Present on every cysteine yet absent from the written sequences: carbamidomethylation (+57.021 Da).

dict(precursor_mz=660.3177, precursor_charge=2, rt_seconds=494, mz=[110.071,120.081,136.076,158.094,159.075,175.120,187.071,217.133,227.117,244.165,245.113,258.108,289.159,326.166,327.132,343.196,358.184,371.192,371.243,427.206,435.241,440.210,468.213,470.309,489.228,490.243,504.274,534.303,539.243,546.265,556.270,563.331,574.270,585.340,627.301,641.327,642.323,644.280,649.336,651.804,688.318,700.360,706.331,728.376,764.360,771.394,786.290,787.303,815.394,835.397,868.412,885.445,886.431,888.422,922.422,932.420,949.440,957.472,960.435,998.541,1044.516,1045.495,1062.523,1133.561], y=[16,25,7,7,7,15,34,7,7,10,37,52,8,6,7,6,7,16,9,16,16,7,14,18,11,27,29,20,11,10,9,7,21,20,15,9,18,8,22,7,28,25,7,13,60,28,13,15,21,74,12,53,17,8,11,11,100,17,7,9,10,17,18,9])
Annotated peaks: 175.12 y1 +R, 435.24 y3 +M(+15.99)I, 534.30 y4 +V, 649.34 y5 +D, 764.36 y6 +D, 835.40 y7 +A, 949.44 y8 +N, 1062.52 y9 +L, 1133.56 y10 +A, 187.07 b2 +GE, 258.11 b3 +A, 371.19 b4 +L, 556.27 b6 +NA, 158.09 y1-NH3, 371.24 y3-CH4SO, 470.31 y4-CH4SO, 700.36 y6-CH4SO, 771.39 y7-CH4SO, 885.45 y8-CH4SO, 932.42 y8-NH3, 1044.52 y9-H2O, 1045.50 y9-NH3, 468.21 b5-NH3, 539.24 b6-NH3, 159.08 a2, 343.20 a4, 651.80 p-NH3 2+
Peptide candidates:
1) GEALNADDVM(+15.99)IR (85%)
2) GEALNADDVM(+15.99)LR (15%)
Formula: C53H90N16O21S; Theoretical neutral mass: 1318.6187 Da; Matched intensity: 57%; Backbone bonds with an ion: 9 of 11

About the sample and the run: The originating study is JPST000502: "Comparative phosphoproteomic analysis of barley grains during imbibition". Sample details: organism: Hordeum vulgare; strain: Golden Promise; material: embryo; extract: phosphopeptide enrichment (HAMMOC, titania). Proteolysis: trypsin. Measurements were performed with TripleTOF 5600 as the instrument.